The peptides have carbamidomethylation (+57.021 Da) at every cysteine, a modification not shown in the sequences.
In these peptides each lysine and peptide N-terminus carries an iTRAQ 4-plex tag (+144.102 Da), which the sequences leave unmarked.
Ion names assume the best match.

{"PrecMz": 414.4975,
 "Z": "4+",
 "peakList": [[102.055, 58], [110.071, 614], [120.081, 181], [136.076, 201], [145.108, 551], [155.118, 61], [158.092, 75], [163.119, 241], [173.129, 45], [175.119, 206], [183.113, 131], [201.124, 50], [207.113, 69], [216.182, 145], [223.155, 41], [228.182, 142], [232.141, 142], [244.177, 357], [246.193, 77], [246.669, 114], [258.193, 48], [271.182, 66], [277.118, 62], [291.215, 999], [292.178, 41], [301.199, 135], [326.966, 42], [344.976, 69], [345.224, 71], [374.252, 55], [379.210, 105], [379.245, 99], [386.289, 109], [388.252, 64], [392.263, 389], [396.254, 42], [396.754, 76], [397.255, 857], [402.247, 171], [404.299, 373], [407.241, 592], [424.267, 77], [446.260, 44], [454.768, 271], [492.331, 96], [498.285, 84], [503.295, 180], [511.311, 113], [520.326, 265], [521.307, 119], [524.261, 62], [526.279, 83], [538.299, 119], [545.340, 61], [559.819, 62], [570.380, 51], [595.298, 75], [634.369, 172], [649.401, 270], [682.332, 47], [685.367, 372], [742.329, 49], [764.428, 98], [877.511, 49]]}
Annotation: 291.215: y1 +K; 392.263: y2 +T; 521.307: y3 +E; 397.255: y4^2 +K; 454.768: y5^2 +D; 511.311: y6^2 +L; 244.177: b1 +V; 407.241: b2 +Y; 520.326: b3 +I; 634.369: b4 +N; 374.252: y2-H2O; 503.295: y3-H2O; 388.252: y4-H2O^2; 446.260: y5-NH3^2; 559.819: y7-NH3^2; 216.182: a1; 379.245: a2; 492.331: a3; 402.247: int KE; 102.055: imm(E); 136.076: imm(Y); 145.108: whole tag
First choice: VYINLDKETK, firm, 99%
Elemental formula: C67[13C]9H127N16[15N]3O21
Calculated monoisotopic mass: 1653.9667 Da
Precursor error: -3.5 ppm
Cleavages seen: 9 of 9
Taxon: Mus musculus
Measured neutral mass: 1653.961 Da
Stretches of unproven order: none

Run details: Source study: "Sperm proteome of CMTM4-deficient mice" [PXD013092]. The biological source of the sample is Mus musculus. The sample: material: sperm; itraq mix: Cmtm4 knockout and wild type. The digestion used trypsin. These spectra were measured on Q Exactive.